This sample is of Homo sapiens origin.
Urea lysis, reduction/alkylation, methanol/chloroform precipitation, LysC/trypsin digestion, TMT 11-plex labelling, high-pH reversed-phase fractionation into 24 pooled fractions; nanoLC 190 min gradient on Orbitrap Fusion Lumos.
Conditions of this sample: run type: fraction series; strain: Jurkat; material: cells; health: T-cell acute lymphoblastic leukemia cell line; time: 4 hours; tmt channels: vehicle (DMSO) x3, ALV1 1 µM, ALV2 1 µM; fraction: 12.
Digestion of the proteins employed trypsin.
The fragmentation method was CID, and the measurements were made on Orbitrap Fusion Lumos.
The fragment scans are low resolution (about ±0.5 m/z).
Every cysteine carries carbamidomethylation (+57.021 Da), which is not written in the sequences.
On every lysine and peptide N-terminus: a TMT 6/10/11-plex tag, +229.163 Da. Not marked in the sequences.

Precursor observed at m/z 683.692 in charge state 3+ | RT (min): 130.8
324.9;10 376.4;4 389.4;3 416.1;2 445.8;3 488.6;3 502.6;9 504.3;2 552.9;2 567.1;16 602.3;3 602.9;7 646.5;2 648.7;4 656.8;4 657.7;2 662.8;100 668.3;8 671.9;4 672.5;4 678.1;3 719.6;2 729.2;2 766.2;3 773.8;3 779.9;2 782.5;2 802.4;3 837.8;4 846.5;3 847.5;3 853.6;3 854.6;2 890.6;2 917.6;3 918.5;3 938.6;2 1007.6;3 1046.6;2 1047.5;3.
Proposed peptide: RFDEILEASD(-18.01)GIM(+15.99)VAR (likely, 75%) or RFDEILEAS(-18.01)DGIM(+15.99)VAR (unlikely, 15%)
The doubt is over which residue is modified.
Source protein: Pyruvate kinase PKM (PKM, P14618); Position in protein: 279-294; Measured neutral mass: 2048.054 Da
Annotation, taking the likeliest candidate:
  662.8 y6
  567.1 b7++
  324.9 b3++
  502.6 b6++
  648.7 b3
  389.4 b4++
  917.6 y9
  846.5 y8
  779.9 b12++
  1046.6 y10
  890.6 b5